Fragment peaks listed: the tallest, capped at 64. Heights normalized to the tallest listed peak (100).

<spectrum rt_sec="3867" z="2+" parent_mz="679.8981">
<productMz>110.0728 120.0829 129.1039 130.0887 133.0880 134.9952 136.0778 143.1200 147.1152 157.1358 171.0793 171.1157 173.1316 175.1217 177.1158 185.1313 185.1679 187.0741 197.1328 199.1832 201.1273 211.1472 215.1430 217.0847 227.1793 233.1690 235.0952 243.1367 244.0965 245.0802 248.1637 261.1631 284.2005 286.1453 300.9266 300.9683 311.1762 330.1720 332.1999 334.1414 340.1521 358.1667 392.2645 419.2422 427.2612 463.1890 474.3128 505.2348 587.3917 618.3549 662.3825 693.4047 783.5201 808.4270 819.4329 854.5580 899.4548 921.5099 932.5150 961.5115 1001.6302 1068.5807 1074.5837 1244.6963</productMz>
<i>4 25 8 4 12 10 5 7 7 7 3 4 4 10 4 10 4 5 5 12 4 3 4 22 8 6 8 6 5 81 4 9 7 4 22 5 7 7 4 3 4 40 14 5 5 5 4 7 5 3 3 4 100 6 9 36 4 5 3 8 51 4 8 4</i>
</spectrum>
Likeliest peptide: DEIFAPVLSIVR (99%)
PTMs: none; Molecular formula: C63H103N15O18; Intensity explained: 63%; Neutral mass: 1357.782 Da; Order taken from the database: D1-E2, P6-V7, S9-V11
Fragment matches:
120.0829 imm. F
173.1316 int LS-CO
175.1217 y1
197.1328 int PV
201.1273 int LS
215.1430 int EI-CO
217.0847 a2
233.1690 int IF-CO
243.1367 int EI
245.0802 b2
261.1631 int IF
330.1720 a3
332.1999 int IFA
340.1521 b3-H2O
358.1667 b3
392.2645 y7++
474.3128 y4
505.2348 b4
587.3917 y5
783.5201 y7
854.5580 y8
1001.6302 y9

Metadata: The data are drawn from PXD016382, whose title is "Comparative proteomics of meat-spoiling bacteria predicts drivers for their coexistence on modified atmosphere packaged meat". The sample: material: bacterial cells; medium: meat simulation medium; time: exponential growth phase. The sample was digested using trypsin. Setup: Q Exactive HF-X, HCD.